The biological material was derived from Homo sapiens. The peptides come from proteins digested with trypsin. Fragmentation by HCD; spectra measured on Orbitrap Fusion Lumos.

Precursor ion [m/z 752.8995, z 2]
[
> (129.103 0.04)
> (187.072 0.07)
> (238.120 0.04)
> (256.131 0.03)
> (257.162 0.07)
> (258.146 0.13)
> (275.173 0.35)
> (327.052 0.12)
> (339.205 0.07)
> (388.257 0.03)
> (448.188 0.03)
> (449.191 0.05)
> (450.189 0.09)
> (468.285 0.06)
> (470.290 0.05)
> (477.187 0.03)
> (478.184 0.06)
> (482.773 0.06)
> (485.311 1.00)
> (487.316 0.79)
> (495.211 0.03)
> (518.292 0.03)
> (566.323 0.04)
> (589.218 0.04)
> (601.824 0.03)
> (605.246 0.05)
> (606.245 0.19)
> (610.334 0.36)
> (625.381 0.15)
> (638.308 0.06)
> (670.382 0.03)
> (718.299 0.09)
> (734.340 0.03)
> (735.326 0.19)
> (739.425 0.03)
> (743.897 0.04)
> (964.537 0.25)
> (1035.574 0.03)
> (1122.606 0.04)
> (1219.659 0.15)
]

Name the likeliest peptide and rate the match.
{"EGVPSAPQNPPQRK": 0.99}

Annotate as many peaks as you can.
129.103: y1-H2O
187.072: b2
238.120: PSA-H2O internal
256.131: PSA internal
258.146: a3
482.773: y8++
518.292: y9++
601.824: y11-NH3++
610.334: y11++
625.381: y5
739.425: y6
743.897: parent-H2O++
964.537: y8
1035.574: y9
1122.606: y10
1219.659: y11

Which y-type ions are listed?
y5, y6, y8, y9, y10 and y11.

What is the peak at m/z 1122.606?
m/z: 1122.606 | Ion: y10 | Description: the last 10 residues (SAPQNPPQRK), charge 1+

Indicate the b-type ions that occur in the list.
b2.

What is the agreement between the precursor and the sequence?
The theoretical m/z is 752.8970, which gives an error of +3.4 ppm.